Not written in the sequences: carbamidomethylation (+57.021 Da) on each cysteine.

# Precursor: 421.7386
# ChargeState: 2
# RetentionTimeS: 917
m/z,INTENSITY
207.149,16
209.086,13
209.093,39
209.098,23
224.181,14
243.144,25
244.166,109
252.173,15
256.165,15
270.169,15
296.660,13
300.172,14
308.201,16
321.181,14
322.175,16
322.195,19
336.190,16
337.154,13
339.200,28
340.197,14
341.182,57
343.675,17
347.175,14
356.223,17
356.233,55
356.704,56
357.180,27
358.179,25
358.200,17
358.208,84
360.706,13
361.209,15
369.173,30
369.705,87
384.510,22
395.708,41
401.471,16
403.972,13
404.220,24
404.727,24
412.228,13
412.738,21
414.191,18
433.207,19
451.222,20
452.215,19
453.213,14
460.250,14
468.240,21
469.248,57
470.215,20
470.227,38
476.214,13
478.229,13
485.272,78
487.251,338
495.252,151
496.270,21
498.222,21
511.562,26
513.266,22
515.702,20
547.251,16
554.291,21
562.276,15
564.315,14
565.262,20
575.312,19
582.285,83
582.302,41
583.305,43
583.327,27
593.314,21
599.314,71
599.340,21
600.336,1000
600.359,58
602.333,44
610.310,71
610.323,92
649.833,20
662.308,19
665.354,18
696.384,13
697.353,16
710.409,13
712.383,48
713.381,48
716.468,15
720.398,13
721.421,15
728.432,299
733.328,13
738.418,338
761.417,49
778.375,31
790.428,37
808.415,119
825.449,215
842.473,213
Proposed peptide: NKIENPK (almost certain)
Modified residues: none | Backbone bonds with an ion: 5 of 6 | Neutral mass: 841.463 Da | Order not shown by the fragments: P6-K7
What each peak is:
mz,ion
243.144,b(2)
244.166,y(2)
339.200,b(3)-NH3
340.197,y(3)-H2O
341.182,y(3)-NH3
356.233,b(3)
357.180,internal IEN
358.208,y(3)
412.738,prec-H2O 2+
468.240,b(4)-NH3
470.227,y(4)-NH3
485.272,b(4)
487.251,y(4)
582.285,b(5)-NH3
583.305,y(5)-NH3
599.314,b(5)
600.336,y(5)
728.432,y(6)
842.473,prec

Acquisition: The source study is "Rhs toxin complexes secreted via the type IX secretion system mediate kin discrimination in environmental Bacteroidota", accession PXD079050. Species of origin: Chryseobacterium nematophagum. The study asks how Rhs toxin complexes (RtnA, RtnB, RtnC) of Chryseobacterium nematophagum are secreted and whether secretion depends on the type IX secretion system. Culture supernatant proteins (secretomes) from wild type and a T9SS mutant were compared by label-free proteomics, three replicates each. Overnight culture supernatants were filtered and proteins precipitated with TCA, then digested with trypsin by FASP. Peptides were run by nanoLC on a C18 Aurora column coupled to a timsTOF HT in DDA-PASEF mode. Digestion was done with trypsin. Data acquired on timsTOF HT.